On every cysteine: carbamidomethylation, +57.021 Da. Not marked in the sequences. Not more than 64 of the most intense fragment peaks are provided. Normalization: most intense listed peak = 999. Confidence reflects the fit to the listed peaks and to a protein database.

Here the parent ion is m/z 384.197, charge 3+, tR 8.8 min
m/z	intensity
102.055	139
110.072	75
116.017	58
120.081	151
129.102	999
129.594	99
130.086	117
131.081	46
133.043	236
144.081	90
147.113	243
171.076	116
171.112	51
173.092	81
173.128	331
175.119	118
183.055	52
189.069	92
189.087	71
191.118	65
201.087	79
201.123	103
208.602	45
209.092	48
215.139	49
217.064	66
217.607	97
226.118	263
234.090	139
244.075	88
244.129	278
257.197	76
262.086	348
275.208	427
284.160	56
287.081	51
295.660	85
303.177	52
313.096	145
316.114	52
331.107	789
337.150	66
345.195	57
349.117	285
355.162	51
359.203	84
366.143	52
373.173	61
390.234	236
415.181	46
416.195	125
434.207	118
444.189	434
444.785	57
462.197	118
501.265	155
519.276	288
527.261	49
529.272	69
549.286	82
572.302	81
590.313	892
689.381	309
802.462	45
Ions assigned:
immonium E	102.06
y1-H2O	129.10
y2-NH3++	129.59
y1-NH3	130.09
a1	133.04
y1	147.11
internal-TS-H2O	171.08
internal-VA	171.11
internal-AE-CO	173.09
internal-SI-CO	173.13
internal-TS	189.09
internal-AE	201.09
internal-SI	201.12
a2	234.09
b2-H2O	244.08
internal-DK	244.13
y2-H2O	257.20
b2	262.09
y2	275.21
y5++	295.66
internal-AED	316.11
b3-H2O	331.11
y6++	345.20
b3	349.12
internal-EDK-H2O	355.16
internal-EDK	373.17
y3	390.23
internal-VAED	415.18
a4	434.21
b4-H2O	444.19
b4	462.20
y4-H2O	501.27
y4	519.28
y5-H2O	572.30
y5	590.31
y6	689.38
y7	802.46
Peptide: CTSIVAEDKK (0.99)
Modified residues: only the fixed ones | Calculated mass: 1149.5700 Da | Explained intensity: 79% | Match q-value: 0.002 | Protein match: Acid ceramidase (ASAH1, Q13510) | Residues: 143-152 | Measured neutral mass: 1149.569 Da | Cleavage: one end was not made by the enzyme | Stretches of unproven order: C1-T2

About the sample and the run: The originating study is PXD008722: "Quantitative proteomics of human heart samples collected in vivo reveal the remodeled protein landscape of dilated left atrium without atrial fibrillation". Species of origin: Homo sapiens. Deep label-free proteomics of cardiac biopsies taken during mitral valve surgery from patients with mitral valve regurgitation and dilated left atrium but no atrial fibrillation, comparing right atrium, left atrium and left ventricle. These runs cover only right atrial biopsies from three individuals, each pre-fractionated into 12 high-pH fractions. Recorded for this sample: material: right atrium biopsy; clinical group: mitral valve regurgitation; fraction: 10. The peptides result from digestion with trypsin. Instrument used: Q Exactive. Fragmentation used: HCD.